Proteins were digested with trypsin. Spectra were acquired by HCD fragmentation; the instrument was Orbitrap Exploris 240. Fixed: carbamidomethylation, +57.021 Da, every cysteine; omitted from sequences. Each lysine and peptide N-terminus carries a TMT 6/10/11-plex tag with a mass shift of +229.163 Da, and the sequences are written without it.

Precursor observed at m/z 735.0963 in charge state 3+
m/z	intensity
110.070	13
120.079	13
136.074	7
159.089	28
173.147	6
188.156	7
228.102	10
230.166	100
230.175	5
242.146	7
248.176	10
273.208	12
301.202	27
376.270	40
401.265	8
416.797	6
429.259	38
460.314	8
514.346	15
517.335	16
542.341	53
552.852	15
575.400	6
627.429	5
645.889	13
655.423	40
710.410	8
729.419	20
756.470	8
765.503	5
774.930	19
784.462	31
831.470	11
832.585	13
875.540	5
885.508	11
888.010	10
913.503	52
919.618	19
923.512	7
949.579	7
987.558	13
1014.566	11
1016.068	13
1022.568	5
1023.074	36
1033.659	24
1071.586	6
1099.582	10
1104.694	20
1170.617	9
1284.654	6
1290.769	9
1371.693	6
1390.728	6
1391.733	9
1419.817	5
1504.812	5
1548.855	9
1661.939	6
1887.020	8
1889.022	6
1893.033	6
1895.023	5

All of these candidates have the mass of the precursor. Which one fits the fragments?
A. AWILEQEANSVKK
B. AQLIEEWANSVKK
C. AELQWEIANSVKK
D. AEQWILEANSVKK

AQLIEEWANSVKK (B).

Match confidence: very strong, 99%
Fragment ions: 376.270 = y1 +K, 832.585 = y3 +VK, 416.797 = y3^2+, 919.618 = y4 +S, 460.314 = y4^2+, 1033.659 = y5 +N, 517.335 = y5^2+, 1104.694 = y6 +A, 552.852 = y6^2+, 1290.769 = y7 +W, 645.889 = y7^2+, 1419.817 = y8 +E, 710.410 = y8^2+, 1548.855 = y9 +E, 774.930 = y9^2+, 1661.939 = y10 +I, 831.470 = y10^2+, 888.010 = y11^2+ +L, 301.202 = b1 +A, 429.259 = b2 +Q, 542.341 = b3 +L, 655.423 = b4 +I, 784.462 = b5 +E, 913.503 = b6 +E, 1099.582 = b7 +W, 1170.617 = b8 +A, 1284.654 = b9 +N, 1371.693 = b10 +S, 273.208 = a1, 401.265 = a2, 514.346 = a3, 627.429 = a4, 756.470 = a5, 885.508 = a6, 1071.586 = a7, 729.419 = precursor-NH3^3+, 242.146 = internal QL, 159.089 = Imm-W, 230.166 = cleaved tag